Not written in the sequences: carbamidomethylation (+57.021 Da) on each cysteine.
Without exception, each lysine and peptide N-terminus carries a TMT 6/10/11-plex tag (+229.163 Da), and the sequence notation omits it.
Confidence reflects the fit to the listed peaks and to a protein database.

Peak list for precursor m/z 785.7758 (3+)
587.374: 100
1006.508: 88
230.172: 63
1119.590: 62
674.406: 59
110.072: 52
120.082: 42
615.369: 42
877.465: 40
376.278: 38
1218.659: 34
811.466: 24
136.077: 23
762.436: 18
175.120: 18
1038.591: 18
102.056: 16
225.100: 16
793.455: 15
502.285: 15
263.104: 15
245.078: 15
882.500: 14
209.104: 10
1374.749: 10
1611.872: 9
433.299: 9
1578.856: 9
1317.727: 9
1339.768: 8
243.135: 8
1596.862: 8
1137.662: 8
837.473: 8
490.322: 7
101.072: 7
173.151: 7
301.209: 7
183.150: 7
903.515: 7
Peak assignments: y1 at 376.278; y2 at 490.322; y3 at 587.374; y4 at 674.406; y5 at 811.466; y6 at 882.500; y8 at 1038.591; y9 at 1137.662; b1 at 301.209; b3 at 502.285; b4 at 615.369; b5 at 762.436; b6 at 877.465; b7 at 1006.508; b8 at 1119.590; b9 at 1218.659; b10 at 1317.727; b11 at 1374.749; y5-18 at 793.455; int(AH) at 209.104; int(HS) at 225.100; int(EL) at 243.135; int(DE) at 245.078; int(FD) at 263.104; Imm-E at 102.056; Imm-H at 110.072; Imm-F at 120.082; intact tag at 230.172
Assignment: ASNIFDELVVGVAHSPNK
P(correct): 0.99
Calculated mass: 2354.3000 Da | Precursor error: +2.4 ppm | Explained intensity: 88% | Cleavages seen: 16 of 17 | Taxon: Cupriavidus necator | Neutral mass: 2354.306 Da

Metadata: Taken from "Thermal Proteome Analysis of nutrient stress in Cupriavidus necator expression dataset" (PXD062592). Organism: Cupriavidus necator H16. Conditions of this sample: strain: H16; material: cells. Proteins were subjected to digestion with trypsin. The instrument was Q Exactive. Fragment peaks have been charge-reduced to 1+ wherever their charge could be determined.